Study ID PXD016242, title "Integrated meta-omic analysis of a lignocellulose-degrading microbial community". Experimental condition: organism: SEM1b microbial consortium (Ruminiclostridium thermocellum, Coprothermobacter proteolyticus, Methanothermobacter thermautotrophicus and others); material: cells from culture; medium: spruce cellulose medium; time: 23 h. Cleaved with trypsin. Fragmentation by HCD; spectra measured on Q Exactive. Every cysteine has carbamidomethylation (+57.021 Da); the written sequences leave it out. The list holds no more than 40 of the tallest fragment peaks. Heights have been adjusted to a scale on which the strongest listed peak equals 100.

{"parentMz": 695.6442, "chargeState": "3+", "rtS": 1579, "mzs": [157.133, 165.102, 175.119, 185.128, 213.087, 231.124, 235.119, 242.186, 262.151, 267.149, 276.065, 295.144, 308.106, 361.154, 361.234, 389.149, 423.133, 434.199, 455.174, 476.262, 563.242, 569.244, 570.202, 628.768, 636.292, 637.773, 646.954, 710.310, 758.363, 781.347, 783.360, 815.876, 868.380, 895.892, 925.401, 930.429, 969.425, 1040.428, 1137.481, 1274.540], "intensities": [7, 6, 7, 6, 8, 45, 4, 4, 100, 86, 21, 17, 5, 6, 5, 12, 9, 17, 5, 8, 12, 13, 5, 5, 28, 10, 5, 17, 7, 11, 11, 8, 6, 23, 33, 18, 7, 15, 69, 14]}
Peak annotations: y2 = 262.15, a2 = 267.15, y11 = 1137.48, y9 = 925.40, y16++ = 895.89, internal-CD = 276.07, b7-H2O = 930.43, y4 = 434.20, y6 = 710.31, b2 = 295.14, y10 = 1040.43, y12 = 1274.54, y11++ = 569.24, y5 = 563.24, internal-CDI = 389.15, y7 = 781.35, y12++ = 637.77, internal-FCD = 423.13, y15++ = 815.88, internal-PD = 213.09, y14++ = 758.36, y1 = 175.12, y17++ = 969.43, y8 = 868.38, b4 = 570.20, y12-H2O++ = 628.77, internal-FC = 308.11, b3 = 455.17, internal-HP = 235.12, internal-IK = 242.19
Best match: FFCDIKHPDGSAFEGDSR
Assignment confidence: 0.99
Not ruled out: n/a
Mods: only the fixed ones
Theoretical neutral mass: 2083.9058 Da
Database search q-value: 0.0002
Protein: Glutamine synthetase (Cthe_0202, A3DBW4)
Taxon: Acetivibrio thermocellus